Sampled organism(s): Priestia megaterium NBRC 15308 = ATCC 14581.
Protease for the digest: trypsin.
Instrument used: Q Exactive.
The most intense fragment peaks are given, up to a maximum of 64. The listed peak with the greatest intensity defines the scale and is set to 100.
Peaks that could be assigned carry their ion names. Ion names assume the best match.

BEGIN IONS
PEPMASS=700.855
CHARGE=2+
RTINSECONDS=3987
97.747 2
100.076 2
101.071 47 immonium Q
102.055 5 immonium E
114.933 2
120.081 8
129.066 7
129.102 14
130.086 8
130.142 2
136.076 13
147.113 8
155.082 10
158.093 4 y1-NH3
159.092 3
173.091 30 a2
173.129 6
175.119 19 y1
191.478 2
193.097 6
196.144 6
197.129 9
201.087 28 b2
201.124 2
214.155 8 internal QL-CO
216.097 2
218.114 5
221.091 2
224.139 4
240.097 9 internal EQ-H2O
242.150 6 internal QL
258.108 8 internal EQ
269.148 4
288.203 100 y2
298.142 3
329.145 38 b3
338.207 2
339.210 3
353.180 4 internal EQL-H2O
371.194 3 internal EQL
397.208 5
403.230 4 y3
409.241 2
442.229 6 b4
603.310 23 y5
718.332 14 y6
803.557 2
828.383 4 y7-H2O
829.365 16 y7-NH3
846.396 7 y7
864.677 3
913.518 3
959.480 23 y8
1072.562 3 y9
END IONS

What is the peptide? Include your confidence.
AEQLLQDAEDLR (almost certain, 99%)

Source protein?
Winged helix DNA-binding domain protein (BG04_4976, A0A0B6AXP6), residues 139 to 150.

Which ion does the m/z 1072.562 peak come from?
The m/z 1072.562 peak is y9, meaning the last 9 residues (LLQDAEDLR), charge 1+.

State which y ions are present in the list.
y1, y2, y3, y5, y6, y7, y8 and y9.